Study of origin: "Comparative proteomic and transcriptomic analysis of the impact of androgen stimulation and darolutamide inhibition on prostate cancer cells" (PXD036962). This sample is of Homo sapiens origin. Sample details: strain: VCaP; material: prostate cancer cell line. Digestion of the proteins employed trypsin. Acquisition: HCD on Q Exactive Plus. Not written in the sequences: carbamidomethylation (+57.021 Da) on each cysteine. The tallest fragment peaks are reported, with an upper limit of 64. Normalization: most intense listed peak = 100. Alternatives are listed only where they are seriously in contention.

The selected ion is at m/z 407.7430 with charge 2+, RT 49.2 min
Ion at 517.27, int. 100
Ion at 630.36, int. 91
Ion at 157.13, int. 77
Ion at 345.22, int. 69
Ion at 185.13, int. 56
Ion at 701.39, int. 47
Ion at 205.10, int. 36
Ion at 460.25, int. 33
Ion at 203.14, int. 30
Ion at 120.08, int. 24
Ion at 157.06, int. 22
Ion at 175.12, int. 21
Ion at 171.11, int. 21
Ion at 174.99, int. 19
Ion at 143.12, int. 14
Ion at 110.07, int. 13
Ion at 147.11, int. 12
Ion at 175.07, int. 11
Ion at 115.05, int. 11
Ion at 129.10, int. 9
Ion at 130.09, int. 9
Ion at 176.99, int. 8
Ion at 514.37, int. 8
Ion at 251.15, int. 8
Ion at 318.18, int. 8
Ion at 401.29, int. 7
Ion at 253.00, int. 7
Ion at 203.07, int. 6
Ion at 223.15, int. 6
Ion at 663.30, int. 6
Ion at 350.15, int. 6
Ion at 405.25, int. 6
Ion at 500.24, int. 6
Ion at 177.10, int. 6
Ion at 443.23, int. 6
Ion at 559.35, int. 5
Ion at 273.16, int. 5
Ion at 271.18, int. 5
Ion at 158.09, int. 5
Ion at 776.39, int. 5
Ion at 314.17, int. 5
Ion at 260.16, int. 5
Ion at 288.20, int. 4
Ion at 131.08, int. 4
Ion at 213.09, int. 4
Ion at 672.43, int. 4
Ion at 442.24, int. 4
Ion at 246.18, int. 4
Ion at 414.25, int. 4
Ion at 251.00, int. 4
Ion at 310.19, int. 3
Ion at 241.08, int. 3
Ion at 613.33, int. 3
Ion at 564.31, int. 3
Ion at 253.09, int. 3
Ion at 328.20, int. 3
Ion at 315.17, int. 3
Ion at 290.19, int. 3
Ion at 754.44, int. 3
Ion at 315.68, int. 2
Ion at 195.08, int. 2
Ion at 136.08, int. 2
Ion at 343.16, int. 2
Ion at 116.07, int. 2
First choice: LALGN[+0.9840]GLR
Confidence: 0.50
Runners-up: LAIGN[+0.9840]GIR (0.50)
Fragment matches (best match):
m/z 143.12: LG-CO internal
m/z 157.13: a2
m/z 158.09: y1-NH3
m/z 171.11: LG internal
m/z 175.12: y1
m/z 185.13: b2
m/z 271.18: y2-NH3
m/z 288.20: y2
m/z 315.68: y6^2
m/z 328.20: y3-NH3
m/z 343.16: LGN[+0.9840]G internal
m/z 345.22: y3
m/z 442.24: y4-H2O
m/z 443.23: y4-NH3
m/z 460.25: y4
m/z 500.24: y5-NH3
m/z 517.27: y5
m/z 613.33: y6-NH3
m/z 630.36: y6
m/z 701.39: y7